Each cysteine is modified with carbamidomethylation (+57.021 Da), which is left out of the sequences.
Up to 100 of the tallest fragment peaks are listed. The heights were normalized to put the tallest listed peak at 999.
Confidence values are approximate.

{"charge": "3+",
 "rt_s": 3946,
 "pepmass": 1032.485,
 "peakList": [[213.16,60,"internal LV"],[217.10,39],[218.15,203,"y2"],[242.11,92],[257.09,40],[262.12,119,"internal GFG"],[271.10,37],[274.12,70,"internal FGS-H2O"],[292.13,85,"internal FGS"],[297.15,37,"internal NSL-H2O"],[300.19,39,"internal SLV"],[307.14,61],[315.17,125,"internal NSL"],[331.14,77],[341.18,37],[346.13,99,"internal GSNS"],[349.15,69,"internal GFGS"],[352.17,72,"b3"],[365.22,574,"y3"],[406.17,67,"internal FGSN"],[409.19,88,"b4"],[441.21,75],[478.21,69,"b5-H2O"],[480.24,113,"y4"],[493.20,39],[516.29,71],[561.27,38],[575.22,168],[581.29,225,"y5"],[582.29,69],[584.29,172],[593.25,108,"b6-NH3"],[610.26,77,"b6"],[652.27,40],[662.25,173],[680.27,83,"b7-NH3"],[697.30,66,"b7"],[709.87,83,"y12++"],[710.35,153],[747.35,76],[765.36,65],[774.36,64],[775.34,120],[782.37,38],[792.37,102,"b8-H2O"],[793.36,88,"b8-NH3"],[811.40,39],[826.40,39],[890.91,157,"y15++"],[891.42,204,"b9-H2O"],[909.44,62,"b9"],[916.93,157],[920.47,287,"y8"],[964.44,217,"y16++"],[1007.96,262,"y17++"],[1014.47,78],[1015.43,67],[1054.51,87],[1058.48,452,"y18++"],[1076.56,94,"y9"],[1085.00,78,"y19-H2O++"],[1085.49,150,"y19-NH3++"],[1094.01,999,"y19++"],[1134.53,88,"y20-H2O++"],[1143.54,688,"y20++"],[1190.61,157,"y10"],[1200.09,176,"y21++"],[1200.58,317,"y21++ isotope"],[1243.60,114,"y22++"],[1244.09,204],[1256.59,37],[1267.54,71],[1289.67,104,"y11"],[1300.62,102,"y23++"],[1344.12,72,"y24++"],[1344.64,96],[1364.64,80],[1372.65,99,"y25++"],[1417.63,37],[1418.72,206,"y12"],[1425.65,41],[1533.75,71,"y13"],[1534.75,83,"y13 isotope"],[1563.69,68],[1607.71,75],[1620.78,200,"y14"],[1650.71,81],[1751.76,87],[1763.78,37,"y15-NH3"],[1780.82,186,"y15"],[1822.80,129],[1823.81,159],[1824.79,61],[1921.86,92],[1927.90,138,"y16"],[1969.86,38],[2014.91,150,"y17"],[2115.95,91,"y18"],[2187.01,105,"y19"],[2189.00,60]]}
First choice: FGFGSNSLVATSFCSDEVNRPLETDFAK
ID confidence: firm
Runners-up: -
Chemical formula: C136H203N35O46S
Calculated mass: 3094.4342 Da
Matched intensity: 71%
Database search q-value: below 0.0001
Protein: Limiting CO2-inducible protein B/C beta carbonyic anhydrase domain-containing protein (pt43233, A0A173LZ50)
Residues: 294-321
Species: Phaeodactylum tricornutum

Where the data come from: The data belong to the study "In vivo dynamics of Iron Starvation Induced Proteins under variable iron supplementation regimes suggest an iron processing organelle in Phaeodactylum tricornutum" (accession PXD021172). Sample from Phaeodactylum tricornutum. The sample: material: cells. The proteins had been digested by trypsin. Mass spectrometer: Q Exactive Plus.